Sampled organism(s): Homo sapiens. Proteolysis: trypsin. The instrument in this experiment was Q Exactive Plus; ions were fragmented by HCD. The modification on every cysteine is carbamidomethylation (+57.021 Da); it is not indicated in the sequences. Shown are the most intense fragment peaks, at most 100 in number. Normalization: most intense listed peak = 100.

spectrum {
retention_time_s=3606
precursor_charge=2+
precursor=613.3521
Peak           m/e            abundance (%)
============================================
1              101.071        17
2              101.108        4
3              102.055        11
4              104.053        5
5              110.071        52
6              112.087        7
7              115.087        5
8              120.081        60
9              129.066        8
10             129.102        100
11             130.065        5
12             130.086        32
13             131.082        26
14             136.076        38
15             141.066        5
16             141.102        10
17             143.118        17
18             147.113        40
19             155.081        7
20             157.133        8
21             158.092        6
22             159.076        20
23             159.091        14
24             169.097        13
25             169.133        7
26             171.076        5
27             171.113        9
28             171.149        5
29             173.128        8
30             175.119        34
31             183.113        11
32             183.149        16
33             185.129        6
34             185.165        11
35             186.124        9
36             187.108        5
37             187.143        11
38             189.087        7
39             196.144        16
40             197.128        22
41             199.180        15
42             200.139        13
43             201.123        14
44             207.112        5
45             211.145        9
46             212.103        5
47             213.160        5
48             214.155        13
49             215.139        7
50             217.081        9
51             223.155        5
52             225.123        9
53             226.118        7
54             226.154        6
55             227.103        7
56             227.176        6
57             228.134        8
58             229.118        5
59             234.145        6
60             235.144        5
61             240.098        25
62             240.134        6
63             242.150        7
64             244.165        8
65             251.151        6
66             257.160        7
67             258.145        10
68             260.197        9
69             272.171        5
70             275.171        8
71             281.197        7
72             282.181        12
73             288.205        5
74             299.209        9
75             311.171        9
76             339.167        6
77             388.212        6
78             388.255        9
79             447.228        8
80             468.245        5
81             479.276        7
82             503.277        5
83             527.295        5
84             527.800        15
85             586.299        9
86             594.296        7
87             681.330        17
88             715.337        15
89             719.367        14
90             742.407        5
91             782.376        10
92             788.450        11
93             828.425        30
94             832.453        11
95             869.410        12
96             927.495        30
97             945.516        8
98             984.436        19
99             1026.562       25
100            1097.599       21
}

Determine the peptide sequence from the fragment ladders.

Taking the precursor at m/z 613.3521 with its charge of 2+, we get a neutral mass of 1224.690 Da.

For the y series, read from the C-terminus and start from water plus a proton (19.018):
y1 175.119: +156.101 = R
y ion 586.299: +411.180 = residues left unassigned
y ion 715.337: +129.038 = E
y ion 828.425: +113.088 = L/I
y ion 927.495: +99.070 = V
y ion 1026.562: +99.067 = V
y ion 1097.599: +71.037 = A
Gap from the last y ion to MH+: 128.10 = K

b ions in order from the N-terminus, measured from a proton (1.007):
b2 200.139: +199.132 = a gap that could be A + K
b3 299.209: +99.070 = V

Together the steps give KAVVLE[411.180 Da]R, with each open stretch written as its mass. Leu and Ile weigh the same, so both are written L.

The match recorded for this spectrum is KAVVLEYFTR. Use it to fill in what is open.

YFT accounts for the 411.180 gap (calc. 411.179).
Whole peptide: calculated 1224.687 Da, measured 1224.690.

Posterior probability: 99%
Explained peaks: a1 (101.11), imm E (102.06), imm R-NH3 (112.09), imm F (120.08), imm Y (136.08), y1-NH3 (158.09), y1 (175.12), b2-NH3 (183.11), b2 (200.14), b3-H2O (281.20), b3-NH3 (282.18), b3 (299.21), y4 (586.30), y5 (715.34), y6 (828.43), y7 (927.50), y8 (1026.56), y9 (1097.60)